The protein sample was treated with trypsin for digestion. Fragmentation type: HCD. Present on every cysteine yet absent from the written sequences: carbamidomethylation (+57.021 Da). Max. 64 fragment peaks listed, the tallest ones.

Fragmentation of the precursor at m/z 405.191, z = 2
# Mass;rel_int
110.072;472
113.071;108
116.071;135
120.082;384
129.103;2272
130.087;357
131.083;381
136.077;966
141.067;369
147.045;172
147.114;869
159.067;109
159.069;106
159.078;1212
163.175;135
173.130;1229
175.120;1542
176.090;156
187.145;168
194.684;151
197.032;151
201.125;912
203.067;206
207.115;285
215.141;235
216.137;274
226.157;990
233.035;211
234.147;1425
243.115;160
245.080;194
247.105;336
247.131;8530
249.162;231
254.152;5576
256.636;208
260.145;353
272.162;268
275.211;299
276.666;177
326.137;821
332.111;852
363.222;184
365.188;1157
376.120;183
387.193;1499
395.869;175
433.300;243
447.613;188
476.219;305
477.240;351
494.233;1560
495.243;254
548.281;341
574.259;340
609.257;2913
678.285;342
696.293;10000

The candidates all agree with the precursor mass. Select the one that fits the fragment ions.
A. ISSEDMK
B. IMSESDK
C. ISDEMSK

ISDEMSK, candidate C. Matched b and y ion counts: 4 for A, 2 for B and 7 for C.

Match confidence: confident
Matched peaks: 129.10 y1-H2O, 130.09 y1-NH3, 147.11 y1, 173.13 a2, 201.13 b2, 216.14 y2-H2O, 234.15 y2, 332.11 SDE internal, 365.19 y3, 376.12 DEM internal, 476.22 y4-H2O, 494.23 y4, 609.26 y5, 678.29 y6-H2O, 696.29 y6